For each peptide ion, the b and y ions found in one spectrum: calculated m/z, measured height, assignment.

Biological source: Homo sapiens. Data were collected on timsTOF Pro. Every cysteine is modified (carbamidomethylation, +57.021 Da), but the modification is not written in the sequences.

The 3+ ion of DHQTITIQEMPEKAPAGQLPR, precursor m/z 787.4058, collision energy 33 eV
253.093 999 b2+
272.172 467 y2+
369.716 443 y7++
381.152 274 b3+
385.256 234 y3+
482.199 500 b4+
533.762 483 b9++
570.336 491 y5+
582.330 475 y11++
595.283 97 b5+
647.850 644 y12++
696.331 435 b6+
738.426 677 y7+
776.401 346 y14++
809.463 290 y8+
811.896 193 b14++
832.943 169 y15++
883.467 878 y16++
937.474 97 b8+
937.558 105 y9+
940.009 379 y17++
990.533 306 y18++
1054.562 370 y19++
1066.516 105 b9+
1163.653 201 y11+

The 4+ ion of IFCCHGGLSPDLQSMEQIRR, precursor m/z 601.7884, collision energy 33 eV
261.160 218 b2+
421.190 231 b3+
460.243 293 y7++
524.272 391 y8++
572.363 44 y4+
580.814 999 y9++
638.327 546 y10++
686.854 568 y11++
701.405 204 y5+
730.370 213 y12++
775.301 115 b6+
786.912 49 y13++
815.422 311 y14++
832.323 306 b7+
843.933 355 y15++
912.463 191 y16++
919.478 417 y7+
992.478 298 y17++
1047.536 200 y8+
1115.514 275 b19++

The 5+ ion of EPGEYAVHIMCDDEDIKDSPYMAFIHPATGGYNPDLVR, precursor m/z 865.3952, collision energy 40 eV
274.187 851 y2+
300.179 545 y5++
387.271 670 y3+
442.201 443 b8++
467.243 431 y8++
502.298 749 y4+
546.278 261 y10++
599.351 738 y5+
630.323 999 y12++
647.267 420 b6+
698.852 307 y13++
713.394 704 y6+
746.336 465 b7+
755.394 409 y14++
759.305 556 b13++
828.928 136 y15++
864.447 500 y16++
881.340 125 b15++
1060.025 420 y19++
1091.548 726 y10+
1102.959 409 b19++
1103.541 522 y20++
1151.486 272 b20++
1161.055 885 y21++
1162.585 386 y11+
1259.638 307 y12+
1281.644 250 y23++
1396.697 148 y13+

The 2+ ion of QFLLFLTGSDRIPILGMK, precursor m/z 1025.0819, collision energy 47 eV
276.134 305 b2+
278.153 999 y2+
335.175 541 y3+
389.218 666 b3+
448.259 611 y4+
502.302 569 b4+
649.371 416 b5+
658.396 375 y6+
762.455 402 b6+
771.480 166 y7+
927.581 333 y8+
1122.583 166 b10+
1186.661 999 y11+
1278.684 860 b11+
1287.709 333 y12+
1391.768 333 b12+
1400.793 930 y13+
1660.945 319 y15+

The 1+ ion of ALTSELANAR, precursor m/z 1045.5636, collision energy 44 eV
373.208 777 b4+
544.320 698 y5+
686.372 856 b7+
800.415 650 b8+
871.452 999 b9+

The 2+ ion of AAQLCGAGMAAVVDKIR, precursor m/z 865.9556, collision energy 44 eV
271.140 999 b3+
288.203 326 y2+
384.224 265 b4+
416.298 683 y3+
531.325 102 y4+
544.255 214 b5+
630.393 479 y5+
672.313 347 b7+
729.335 235 b8+
729.462 724 y6+
800.499 540 y7+
860.375 357 b9+
871.536 489 y8+
1002.576 489 y9+
1059.598 418 y10+
1130.635 662 y11+
1187.656 459 y12+
1347.687 122 y13+

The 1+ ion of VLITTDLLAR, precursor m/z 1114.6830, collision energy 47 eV
326.244 984 b3+
472.324 883 y4+
587.351 999 y5+
643.366 550 b6+
688.399 304 y6+
756.450 652 b7+

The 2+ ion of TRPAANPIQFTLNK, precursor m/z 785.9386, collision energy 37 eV
258.156 324 b2+
261.156 999 y2+
374.240 555 y3+
426.246 222 b4+
475.287 222 y4+
497.283 462 b5+
611.326 879 b6+
622.356 379 y5+
708.379 435 b7+
750.414 278 y6+
821.463 574 b8+
949.521 342 b9+
960.551 111 y8+
1074.594 592 y9+
1096.590 305 b10+
1197.637 92 b11+
1310.722 130 b12+
1313.721 444 y12+

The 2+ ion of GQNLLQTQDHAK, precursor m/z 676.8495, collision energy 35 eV
300.130 838 b3+
355.209 505 y3+
413.214 126 b4+
470.236 241 y4+
526.298 792 b5+
598.294 126 y5+
699.342 723 y6+
755.405 115 b7+
827.401 999 y7+
940.485 390 y8+
1053.569 413 y9+
1167.612 230 y10+

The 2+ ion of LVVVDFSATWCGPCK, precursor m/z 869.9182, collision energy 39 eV
213.160 397 b2+
312.228 960 b3+
404.196 781 y3+
411.297 730 b4+
461.218 692 y4+
526.324 615 b5+
621.248 615 y5+
673.392 679 b6+
760.424 653 b7+
807.328 500 y6+
831.461 384 b8+
908.375 653 y7+
979.412 999 y8+
1066.444 538 y9+
1213.513 269 y10+
1278.619 615 b11+
1328.540 730 y11+
1335.640 128 b12+
1427.608 512 y12+
1526.677 256 y13+
1625.745 717 y14+